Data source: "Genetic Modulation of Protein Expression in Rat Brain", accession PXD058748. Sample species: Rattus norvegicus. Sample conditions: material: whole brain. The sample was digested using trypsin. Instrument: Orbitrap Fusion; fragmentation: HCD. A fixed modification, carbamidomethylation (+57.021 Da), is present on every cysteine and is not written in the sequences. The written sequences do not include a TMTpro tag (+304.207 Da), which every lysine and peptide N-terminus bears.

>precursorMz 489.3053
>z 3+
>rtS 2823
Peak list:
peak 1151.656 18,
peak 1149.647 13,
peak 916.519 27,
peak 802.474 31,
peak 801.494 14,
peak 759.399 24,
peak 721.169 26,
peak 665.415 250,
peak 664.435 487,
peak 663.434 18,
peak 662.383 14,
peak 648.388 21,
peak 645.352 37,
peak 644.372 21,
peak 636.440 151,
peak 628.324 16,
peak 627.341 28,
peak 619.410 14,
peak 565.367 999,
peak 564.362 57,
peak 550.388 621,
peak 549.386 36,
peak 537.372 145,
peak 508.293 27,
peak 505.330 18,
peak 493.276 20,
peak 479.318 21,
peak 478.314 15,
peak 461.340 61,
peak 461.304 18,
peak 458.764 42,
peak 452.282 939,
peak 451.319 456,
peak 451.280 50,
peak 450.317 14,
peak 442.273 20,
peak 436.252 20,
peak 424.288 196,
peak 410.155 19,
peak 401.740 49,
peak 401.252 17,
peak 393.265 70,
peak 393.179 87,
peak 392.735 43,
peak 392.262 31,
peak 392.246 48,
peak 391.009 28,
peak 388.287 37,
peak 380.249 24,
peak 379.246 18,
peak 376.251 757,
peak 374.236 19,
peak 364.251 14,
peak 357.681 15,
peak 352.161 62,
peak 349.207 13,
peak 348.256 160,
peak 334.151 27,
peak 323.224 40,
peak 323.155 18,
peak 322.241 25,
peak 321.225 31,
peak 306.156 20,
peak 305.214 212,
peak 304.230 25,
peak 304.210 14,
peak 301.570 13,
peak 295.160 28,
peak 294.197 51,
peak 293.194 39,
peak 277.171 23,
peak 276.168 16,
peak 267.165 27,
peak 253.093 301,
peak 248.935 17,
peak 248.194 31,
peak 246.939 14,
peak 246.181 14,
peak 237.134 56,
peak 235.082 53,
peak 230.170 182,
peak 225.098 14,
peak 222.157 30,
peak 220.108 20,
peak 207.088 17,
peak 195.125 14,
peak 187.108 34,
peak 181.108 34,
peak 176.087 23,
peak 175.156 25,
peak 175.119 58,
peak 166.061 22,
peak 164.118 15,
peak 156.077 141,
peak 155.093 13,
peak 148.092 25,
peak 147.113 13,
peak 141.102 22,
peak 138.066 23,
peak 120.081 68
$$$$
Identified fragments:
  120.081 imm(F)
  225.098 int. HD-28
  237.134 int. VH
  253.093 int. HD
  305.214 tag ion
  352.161 int. VHD
  392.246 b4-18^2
  392.735 y4-18^2
  401.252 b4^2
  401.740 y4^2
  424.288 a1
  442.273 y5-18^2
  451.319 y1
  452.282 b1
  458.764 b5^2
  508.293 b6^2
  537.372 a2
  550.388 y2
  565.367 b2
  636.440 a3
  648.388 y3-17
  664.435 b3
  665.415 y3
  801.494 b4
  802.474 y4
  916.519 b5
Peptide matches:
* FLVHDVK (99%)
Monoisotopic mass: 1464.8950 Da; Precursor error: -0.6 ppm; Intensity explained: 63%; Bond coverage: 6 of 6; Precursor neutral mass: 1464.894 Da